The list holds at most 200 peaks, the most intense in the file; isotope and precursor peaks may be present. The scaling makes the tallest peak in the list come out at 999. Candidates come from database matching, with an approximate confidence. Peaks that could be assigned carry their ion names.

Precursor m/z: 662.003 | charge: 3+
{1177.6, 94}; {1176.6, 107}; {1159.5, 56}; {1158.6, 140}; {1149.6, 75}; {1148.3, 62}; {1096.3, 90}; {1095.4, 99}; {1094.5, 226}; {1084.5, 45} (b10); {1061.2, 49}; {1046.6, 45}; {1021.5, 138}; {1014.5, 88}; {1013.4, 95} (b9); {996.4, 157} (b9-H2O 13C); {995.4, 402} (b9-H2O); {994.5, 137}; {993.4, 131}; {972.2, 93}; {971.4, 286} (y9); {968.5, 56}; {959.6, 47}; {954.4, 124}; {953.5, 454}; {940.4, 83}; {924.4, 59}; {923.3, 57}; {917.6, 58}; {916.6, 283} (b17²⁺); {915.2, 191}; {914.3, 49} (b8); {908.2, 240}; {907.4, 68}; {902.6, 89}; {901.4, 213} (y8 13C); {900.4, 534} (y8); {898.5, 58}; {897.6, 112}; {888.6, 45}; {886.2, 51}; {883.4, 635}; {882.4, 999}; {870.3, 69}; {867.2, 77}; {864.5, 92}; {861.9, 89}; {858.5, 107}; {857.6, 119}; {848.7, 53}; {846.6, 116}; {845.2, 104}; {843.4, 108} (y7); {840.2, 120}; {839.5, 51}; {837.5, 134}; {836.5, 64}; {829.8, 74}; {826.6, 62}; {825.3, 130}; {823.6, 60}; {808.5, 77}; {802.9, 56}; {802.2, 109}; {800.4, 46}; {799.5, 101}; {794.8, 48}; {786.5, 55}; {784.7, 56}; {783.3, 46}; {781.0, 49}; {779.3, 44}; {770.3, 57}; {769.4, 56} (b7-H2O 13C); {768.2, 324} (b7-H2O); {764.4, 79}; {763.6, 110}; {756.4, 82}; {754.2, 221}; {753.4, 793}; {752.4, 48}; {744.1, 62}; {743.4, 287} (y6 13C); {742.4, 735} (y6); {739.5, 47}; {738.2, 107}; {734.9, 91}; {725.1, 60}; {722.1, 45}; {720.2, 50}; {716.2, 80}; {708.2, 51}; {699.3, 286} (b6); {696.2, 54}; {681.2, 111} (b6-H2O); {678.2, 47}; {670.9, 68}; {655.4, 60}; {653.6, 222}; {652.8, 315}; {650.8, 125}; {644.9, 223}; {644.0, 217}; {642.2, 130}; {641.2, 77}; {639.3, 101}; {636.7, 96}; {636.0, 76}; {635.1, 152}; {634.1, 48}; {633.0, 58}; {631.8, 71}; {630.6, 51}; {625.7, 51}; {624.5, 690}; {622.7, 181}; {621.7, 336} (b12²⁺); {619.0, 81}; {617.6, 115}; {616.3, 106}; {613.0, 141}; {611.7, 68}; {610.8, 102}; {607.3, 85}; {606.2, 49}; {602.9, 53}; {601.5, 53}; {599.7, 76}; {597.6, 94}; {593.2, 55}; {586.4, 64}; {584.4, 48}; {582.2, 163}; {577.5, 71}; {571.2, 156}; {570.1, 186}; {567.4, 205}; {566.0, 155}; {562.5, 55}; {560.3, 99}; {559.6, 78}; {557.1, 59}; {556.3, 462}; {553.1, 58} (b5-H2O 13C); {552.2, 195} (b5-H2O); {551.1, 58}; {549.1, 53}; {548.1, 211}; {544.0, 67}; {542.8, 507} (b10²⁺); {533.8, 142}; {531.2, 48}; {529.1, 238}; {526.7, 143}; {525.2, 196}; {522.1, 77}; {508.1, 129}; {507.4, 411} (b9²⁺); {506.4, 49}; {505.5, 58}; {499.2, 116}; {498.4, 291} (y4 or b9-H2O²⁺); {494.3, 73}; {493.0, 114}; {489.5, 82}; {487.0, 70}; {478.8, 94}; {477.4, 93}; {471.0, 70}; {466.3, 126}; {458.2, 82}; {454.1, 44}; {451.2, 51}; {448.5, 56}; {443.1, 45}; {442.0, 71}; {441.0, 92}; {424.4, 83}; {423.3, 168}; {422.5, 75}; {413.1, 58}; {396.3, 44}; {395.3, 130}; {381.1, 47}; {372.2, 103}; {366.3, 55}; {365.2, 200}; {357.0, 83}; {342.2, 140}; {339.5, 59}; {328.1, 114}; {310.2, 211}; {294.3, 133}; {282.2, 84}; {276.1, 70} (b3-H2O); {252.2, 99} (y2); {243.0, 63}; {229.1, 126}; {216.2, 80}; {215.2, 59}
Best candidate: GHVFEESQVAGTPM[Oxidation]FVVK[Label:13C(6)] (likely); GHVFEESQVAGTP[Oxidation]MFVVK[Label:13C(6)] (unlikely)
These differ only in where the modification sits.
Protein: Elongation factor 2 (Eef2, P58252); Location: 768-785; Species: Mus musculus; Precursor neutral mass: 1982.987 Da

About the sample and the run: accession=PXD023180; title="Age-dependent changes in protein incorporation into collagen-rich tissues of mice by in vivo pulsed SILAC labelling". The sample analysed here came from Mus musculus. Recorded for this sample: treatment: pulsed SILAC heavy lysine diet. enzyme=trypsin. Fragmented using CID. Fragment tolerance: 0.5 m/z.